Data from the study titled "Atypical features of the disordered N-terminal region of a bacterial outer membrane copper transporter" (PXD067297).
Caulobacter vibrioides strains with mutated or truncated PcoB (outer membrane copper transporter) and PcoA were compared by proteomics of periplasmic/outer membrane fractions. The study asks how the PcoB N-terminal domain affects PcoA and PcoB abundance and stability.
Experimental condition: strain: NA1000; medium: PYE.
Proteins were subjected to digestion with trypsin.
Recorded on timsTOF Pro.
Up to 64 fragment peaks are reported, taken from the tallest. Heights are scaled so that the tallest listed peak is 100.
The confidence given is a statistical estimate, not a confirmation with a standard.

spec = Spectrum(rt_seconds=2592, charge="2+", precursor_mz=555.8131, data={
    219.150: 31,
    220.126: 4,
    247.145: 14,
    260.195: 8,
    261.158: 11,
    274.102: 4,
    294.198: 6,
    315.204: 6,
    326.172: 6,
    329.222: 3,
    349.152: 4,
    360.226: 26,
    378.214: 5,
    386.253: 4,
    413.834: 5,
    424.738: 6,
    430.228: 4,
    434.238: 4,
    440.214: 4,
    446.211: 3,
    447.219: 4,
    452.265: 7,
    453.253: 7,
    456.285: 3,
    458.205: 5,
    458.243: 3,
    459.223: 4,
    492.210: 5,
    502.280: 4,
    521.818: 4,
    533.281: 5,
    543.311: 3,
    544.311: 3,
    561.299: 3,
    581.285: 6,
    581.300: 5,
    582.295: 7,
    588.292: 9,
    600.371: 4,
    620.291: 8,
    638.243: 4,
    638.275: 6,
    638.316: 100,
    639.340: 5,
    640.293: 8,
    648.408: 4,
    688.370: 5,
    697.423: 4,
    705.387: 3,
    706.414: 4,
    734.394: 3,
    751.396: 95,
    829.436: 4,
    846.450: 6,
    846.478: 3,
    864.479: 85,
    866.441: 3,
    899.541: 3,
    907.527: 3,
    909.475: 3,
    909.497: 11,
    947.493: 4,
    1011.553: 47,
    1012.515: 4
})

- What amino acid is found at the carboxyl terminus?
  Lysine, symbol K.

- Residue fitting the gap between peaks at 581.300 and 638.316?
  The two peaks differ by 57.016; this matches glycine (G), residue mass 57.021.

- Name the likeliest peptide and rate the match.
  VFLIGESAFK
Estimated probability: 99%

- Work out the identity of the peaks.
  - y_6, 638.316
- y_7, 751.396
- y_8, 864.479
- y_9, 1011.553
- a_2, 219.150
- b_3, 360.226
- b_2, 247.145
- y_5, 581.300
- y_4-18, 434.238
- int GES, 274.102
- y_8-18, 846.478

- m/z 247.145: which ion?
  What appears at m/z 247.145 is b_2, namely the first 2 residues (VF), charge 1+.